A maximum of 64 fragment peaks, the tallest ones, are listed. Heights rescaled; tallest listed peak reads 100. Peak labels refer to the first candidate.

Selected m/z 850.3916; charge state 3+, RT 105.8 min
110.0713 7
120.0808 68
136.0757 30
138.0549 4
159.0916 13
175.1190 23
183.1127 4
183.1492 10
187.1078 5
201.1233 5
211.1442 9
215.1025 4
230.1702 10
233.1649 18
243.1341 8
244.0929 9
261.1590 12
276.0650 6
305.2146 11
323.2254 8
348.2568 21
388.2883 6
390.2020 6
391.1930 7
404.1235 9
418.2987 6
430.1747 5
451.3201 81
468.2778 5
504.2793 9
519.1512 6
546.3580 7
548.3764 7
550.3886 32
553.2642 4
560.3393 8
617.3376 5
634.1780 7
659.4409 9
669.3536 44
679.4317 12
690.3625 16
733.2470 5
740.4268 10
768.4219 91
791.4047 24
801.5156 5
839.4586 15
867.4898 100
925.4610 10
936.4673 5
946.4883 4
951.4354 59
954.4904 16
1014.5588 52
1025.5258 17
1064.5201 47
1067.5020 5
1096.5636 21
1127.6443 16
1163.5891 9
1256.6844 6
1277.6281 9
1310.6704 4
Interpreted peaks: 175.1190 [y1+]; 391.1930 [y3+]; 504.2793 [y4+]; 690.3625 [y5+]; 791.4047 [y6+]; 951.4354 [y7+]; 1064.5201 [y8+]; 1163.5891 [y9+]; 1277.6281 [y10+]; 261.1590 [b2+]; 233.1649 [a2+]; 430.1747 [internal-DQW]; 120.0808 [F immonium]; 136.0757 [Y immonium]; 159.0916 [W immonium]
Top hit: LFDQWYNSSMNVIC(cam)TWLTDR (prob. 0.99)
Chemical formula: C114H165N29O34S2
Calculated mass: 2548.1515 Da
Explained intensity: 32%
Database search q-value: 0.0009
From protein: Calcium-dependent secretion activator 1 (Cadps, Q62717)
Location: 1193-1212
Taxon: Rattus norvegicus
Precursor neutral mass: 2548.153 Da

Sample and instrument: In terms of species, the sample is from Rattus norvegicus. Conditions of this sample: material: hippocampus; time: young adult (8 weeks old at start); tmt mix: ethanol gavage and water gavage rats; fraction: 16. The protease used was trypsin. Source instrument: Q Exactive HF.